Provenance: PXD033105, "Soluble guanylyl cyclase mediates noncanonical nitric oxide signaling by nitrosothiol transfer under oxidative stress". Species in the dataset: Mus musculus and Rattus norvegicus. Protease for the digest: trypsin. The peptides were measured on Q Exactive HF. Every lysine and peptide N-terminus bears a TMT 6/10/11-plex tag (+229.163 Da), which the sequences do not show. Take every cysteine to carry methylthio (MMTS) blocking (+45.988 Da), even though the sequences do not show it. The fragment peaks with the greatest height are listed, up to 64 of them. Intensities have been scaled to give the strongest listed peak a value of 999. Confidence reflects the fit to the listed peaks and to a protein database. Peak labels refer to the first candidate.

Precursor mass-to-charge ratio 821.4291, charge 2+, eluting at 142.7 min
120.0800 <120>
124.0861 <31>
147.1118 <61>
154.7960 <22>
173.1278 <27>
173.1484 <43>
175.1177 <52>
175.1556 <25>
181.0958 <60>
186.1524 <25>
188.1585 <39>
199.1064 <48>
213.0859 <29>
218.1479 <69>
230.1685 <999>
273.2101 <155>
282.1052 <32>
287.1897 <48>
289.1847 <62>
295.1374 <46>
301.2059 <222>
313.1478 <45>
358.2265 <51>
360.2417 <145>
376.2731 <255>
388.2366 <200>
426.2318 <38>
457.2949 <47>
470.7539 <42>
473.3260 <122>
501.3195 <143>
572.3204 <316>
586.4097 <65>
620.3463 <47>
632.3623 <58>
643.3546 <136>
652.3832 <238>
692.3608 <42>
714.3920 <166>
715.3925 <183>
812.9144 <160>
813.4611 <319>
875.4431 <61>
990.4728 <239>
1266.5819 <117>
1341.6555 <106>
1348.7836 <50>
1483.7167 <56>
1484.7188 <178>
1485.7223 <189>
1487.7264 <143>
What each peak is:
y1 +K	376.27
y3 +FE	652.38
y9	1341.66
b1 +A	301.21
b2 +S	388.24
b3 +L	501.32
b4 +M	632.36
b6 +NE	875.44
b7 +D	990.47
b9 +FE	1266.58
a1	273.21
a2	360.24
a3	473.33
precursor-NH3++	812.91
imm. F	120.08
tag ion	230.17
Proposed sequence: ASLMNEDFEK
Assignment confidence: confident, 99%
Alternatives: nothing close
Chemical formula: C66[13C]8H118N14[15N]2O23S
Calculated mass: 1640.8486 Da
Precursor error: -3.0 ppm
Explained intensity: 54%
Cleavages seen: 7 of 9
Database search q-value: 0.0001
Observed mass: 1640.844 Da